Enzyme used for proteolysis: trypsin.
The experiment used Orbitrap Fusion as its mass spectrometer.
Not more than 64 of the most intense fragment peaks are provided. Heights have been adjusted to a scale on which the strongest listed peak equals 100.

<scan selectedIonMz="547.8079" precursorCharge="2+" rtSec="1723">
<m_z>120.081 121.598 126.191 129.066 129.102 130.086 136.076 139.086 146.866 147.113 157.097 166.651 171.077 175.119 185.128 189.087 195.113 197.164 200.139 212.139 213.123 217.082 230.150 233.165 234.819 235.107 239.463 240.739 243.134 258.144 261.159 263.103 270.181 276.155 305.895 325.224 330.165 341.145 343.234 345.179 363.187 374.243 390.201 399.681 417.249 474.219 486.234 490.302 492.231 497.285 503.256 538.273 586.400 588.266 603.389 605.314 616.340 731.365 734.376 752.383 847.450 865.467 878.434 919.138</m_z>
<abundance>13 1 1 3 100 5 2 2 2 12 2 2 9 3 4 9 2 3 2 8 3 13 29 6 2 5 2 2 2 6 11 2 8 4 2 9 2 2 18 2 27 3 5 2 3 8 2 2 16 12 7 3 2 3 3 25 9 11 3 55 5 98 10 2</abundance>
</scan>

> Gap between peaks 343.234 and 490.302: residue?
For a gap of 147.068, the match is phenylalanine (F), with residue mass 147.068.

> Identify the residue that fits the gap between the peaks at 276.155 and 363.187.
The gap equals 87.032 and corresponds to serine (S), which has a residue mass of 87.032.

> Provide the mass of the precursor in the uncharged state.
1093.601 Da, where the mass equals 2 times (m/z − 1.00728).

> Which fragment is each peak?
- y1, 147.11
- y2, 276.16
- y3, 363.19
- y4, 492.23
- y5, 605.31
- y6, 752.38
- y7, 865.47
- y8^2+, 497.29
- b2, 230.15
- b3, 343.23
- b4, 490.30
- b5, 603.39
- y1-18, 129.10
- y1-17, 130.09
- y2-18, 258.14
- y3-18, 345.18
- y4-18, 474.22
- y6-18, 734.38
- y7-18, 847.45
- b2-18, 212.14
- b2-17, 213.12
- b3-18, 325.22
- int ES-28, 189.09
- int ES, 217.08
- int LF-28, 233.17
- int LE, 243.13
- int LF, 261.16
- int LES, 330.17
- int LFL, 374.24
- int FLE, 390.20
- imm F, 120.08

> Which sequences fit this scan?
TKLFLESEK
Assignment confidence: 99%
Alternatives: none

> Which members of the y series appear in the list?
y1, y2, y3, y4, y5, y6, y7 and y8.

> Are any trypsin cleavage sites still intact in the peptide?
Count: 1. Location: after K2.